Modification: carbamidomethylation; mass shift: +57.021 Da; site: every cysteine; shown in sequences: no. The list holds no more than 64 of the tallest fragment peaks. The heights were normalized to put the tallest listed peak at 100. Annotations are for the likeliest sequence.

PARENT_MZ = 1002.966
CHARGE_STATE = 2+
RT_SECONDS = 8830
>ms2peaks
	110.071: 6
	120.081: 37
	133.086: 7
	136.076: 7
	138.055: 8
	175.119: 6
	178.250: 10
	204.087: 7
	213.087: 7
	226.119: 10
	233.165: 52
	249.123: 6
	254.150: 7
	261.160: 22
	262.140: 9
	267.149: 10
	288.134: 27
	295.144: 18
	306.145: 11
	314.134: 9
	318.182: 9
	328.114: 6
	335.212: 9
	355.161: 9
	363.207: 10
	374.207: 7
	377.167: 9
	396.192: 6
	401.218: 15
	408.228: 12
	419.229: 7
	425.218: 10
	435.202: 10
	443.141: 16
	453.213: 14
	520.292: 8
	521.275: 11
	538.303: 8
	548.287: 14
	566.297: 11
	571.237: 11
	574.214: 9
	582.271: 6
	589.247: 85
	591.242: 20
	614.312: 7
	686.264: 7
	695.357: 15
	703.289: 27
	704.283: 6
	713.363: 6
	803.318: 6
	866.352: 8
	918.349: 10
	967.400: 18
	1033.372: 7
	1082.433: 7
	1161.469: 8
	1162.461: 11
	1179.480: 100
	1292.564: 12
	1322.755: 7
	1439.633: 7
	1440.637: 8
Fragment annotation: 262.140 -> y_2 +DK; 377.167 -> y_3 +D; 589.247 -> y_5 +PD; 703.289 -> y_6 +N; 866.352 -> y_7 +Y; 967.400 -> y_8 +T; 1082.433 -> y_9 +D; 1179.480 -> y_10 +P; 1292.564 -> y_11 +I; 1439.633 -> y_12 +F; 261.160 -> b_2 +FI; 318.182 -> b_3 +G; 419.229 -> b_4 +T; 566.297 -> b_5 +F; 713.363 -> b_6 +F; 571.237 -> y_5-H2O; 686.264 -> y_6-NH3; 1161.469 -> y_10-H2O; 1162.461 -> y_10-NH3; 401.218 -> b_4-H2O; 548.287 -> b_5-H2O; 695.357 -> b_6-H2O; 233.165 -> a_2; 538.303 -> a_5; 213.087 -> int(PD); 249.123 -> int(TF); 267.149 -> int(FF-CO); 288.134 -> int(GTF-H2O); 295.144 -> int(FF); 306.145 -> int(GTF); 314.134 -> int(PDT); 328.114 -> int(PDD); 396.192 -> int(TFF); 408.228 -> int(FFI); 443.141 -> int(PDDD); 453.213 -> int(GTFF); 591.242 -> int(PDTYN); 120.081 -> imm F; 136.076 -> imm Y; 1440.637 -> y_12 isotope
Match: FIGTFFIPDTYNPDDDK
Match probability: 0.99
Mods: none | Formula: C94H129N19O30 | Calculated monoisotopic mass: 2003.9153 Da | From protein: Semaphorin-3D (SEMA3D, O95025)

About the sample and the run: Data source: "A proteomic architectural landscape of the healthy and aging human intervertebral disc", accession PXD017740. The sample analysed here came from Homo sapiens. Sample conditions: material: intervertebral disc; extract: 4M guanidine hydrochloride extract, tryptic peptides; fraction: high pH reversed-phase fraction 2. Cleavage enzyme: trypsin. The peptide ions were fragmented by HCD; the mass spectrometer was Orbitrap Fusion Lumos.